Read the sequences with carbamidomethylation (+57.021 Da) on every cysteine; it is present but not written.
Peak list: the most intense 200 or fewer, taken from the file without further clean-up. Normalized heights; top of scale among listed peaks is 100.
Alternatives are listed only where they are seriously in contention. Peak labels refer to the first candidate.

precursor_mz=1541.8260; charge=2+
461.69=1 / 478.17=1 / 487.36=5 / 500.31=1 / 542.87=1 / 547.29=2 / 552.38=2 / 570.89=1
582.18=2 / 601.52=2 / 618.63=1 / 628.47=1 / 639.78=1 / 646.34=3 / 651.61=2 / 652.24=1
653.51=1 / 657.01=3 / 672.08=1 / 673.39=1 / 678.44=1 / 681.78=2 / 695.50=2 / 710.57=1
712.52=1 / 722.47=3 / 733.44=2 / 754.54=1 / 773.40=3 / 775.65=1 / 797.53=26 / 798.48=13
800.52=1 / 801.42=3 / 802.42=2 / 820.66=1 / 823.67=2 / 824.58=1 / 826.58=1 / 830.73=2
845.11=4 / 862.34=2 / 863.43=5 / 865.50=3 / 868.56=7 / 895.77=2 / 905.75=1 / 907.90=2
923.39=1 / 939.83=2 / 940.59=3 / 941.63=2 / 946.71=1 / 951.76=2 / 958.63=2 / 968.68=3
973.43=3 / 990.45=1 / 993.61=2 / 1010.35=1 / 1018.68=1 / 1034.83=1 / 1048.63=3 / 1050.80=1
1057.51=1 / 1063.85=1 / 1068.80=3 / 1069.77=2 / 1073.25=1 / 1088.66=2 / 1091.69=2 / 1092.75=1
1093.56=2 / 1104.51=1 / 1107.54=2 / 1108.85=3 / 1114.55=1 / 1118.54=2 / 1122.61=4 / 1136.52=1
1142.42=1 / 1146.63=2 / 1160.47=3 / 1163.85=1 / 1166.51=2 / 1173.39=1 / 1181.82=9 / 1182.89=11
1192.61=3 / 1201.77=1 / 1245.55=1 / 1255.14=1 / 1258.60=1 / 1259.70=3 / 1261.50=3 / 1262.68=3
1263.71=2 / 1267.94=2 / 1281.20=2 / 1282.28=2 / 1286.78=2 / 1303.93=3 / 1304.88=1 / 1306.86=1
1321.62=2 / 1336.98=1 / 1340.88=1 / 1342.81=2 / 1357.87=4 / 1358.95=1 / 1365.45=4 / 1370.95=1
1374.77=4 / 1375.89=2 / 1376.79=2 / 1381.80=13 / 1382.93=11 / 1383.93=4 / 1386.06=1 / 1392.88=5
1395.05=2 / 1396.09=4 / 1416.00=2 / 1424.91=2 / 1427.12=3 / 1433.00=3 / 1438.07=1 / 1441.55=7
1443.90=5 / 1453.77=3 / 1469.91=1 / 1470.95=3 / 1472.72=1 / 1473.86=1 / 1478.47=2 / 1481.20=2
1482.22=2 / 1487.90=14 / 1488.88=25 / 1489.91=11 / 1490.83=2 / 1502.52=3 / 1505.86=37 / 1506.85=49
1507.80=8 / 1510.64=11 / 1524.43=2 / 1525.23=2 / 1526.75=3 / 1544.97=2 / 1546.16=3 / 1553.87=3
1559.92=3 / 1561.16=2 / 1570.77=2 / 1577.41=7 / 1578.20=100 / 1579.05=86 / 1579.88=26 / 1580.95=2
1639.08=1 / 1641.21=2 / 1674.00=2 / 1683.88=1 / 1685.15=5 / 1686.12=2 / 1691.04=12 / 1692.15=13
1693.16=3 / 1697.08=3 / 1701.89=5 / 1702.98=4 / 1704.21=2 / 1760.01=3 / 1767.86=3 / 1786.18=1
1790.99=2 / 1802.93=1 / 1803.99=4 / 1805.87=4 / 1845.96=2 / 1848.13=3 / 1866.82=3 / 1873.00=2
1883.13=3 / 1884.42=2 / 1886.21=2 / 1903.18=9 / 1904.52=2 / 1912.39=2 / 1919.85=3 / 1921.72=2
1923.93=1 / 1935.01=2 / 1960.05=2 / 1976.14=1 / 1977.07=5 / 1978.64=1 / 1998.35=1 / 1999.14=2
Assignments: 487.36 -> y4; 797.53 -> y7; 868.56 -> y8; 1181.82 -> y11; 1381.80 -> y13; 1578.20 -> y15; 1691.04 -> y16; 646.34 -> b6; 993.61 -> b9; 1107.54 -> b10; 1505.86 -> b14; 1701.89 -> b16; 1559.92 -> y15-H2O; 1261.50 -> b12-H2O; 1487.90 -> b14-H2O; 1488.88 -> b14-NH3; 798.48 -> y7+i; 1382.93 -> y13+i; 1489.91 -> b14-NH3+i; 1579.05 -> y15+i; 1692.15 -> y16+i; 1702.98 -> b16+i
Proposed peptides: {"IGM(ox)TQVFAENGDLIPVTVIEAAPNVVLQK": "99%"}
Modified residues: oxidation on M3
Calculated monoisotopic mass: 3081.6420 Da
Mass error: -1.5 ppm
Intensity explained: 46%
Bond coverage: 10 of 28
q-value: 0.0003
Source protein: Large ribosomal subunit protein uL3 (rplC, P42920)
Taxon: Bacillus subtilis
Residues whose order the peaks leave open: I1-V6, F7-E9, G11-L13, P15-V16, T17-V18, I19-A21, P23-V25, V26-K29

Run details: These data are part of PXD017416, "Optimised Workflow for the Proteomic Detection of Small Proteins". organism=Bacillus subtilis subsp. subtilis str. 168. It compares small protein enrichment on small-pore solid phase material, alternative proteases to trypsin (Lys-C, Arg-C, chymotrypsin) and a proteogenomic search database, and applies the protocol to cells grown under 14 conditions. Recorded for this sample: strain: 168 trp+; material: cells (intracellular proteins); extract: Lys-C digest; method: LTQ Orbitrap Elite, CID. Proteolysis: trypsin. Fragmentation by CID. Fragment masses are of low resolution, good to about 0.5 m/z.